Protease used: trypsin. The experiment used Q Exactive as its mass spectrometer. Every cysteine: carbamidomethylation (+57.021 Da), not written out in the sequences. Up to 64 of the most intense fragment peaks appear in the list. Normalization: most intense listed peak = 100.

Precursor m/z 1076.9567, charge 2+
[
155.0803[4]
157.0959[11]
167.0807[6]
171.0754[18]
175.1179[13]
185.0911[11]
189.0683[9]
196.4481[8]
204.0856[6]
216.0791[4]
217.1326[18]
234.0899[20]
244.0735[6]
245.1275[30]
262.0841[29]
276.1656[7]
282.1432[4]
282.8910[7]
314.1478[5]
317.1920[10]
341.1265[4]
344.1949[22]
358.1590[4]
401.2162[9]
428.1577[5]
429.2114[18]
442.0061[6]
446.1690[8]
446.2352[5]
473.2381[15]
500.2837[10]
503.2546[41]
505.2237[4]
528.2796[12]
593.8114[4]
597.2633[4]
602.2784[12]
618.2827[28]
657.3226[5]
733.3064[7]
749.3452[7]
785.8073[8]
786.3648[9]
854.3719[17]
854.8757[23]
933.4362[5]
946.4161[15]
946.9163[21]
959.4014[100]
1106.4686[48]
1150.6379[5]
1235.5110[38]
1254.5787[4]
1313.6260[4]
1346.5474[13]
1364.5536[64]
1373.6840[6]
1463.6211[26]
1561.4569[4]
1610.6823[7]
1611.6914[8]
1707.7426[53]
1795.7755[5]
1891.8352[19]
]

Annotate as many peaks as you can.
y1 175.12, y3 317.19, y4 446.24, y5 503.25, y6 618.28, y7 733.31, y9 959.40, y10 1106.47, y11 1235.51, y12 1364.55, y13 1463.62, y14 1610.68, y15 1707.74, y15++ 854.37, y17 1891.84, y17++ 946.42, b2 262.08, b4 446.17, y4-NH3 429.21, y12-H2O 1346.55, b2-H2O 244.07, b3-H2O 341.13, b4-H2O 428.16, a2 234.09, internal PS-CO 157.10, internal PS-H2O 167.08, internal PS 185.09, internal PF-CO 217.13, internal PF 245.13, internal PSP 282.14, internal PFV 344.19, internal VEE 358.16, internal PFVE 473.24, internal FVEE 505.22, internal PSPFV 528.28, internal PFVEE 602.28, internal PSPFVE 657.32, internal PFVEEF 749.35, y15++ isotope 854.88, y17++ isotope 946.92, y14 isotope 1611.69

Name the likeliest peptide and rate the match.
CTPSPFVEEFPEDDGEAAR, almost certain, 99%

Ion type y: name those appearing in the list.
y1, y3, y4, y5, y6, y7, y9, y10, y11, y12, y13, y14, y15 and y17.

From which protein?
Glutamate--cysteine ligase (GCLC, A0A671YMG1), residues 212 to 230.

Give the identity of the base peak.
m/z 959.4014 is identified as y9, representing the last 9 residues (PEDDGEAAR), charge 1+.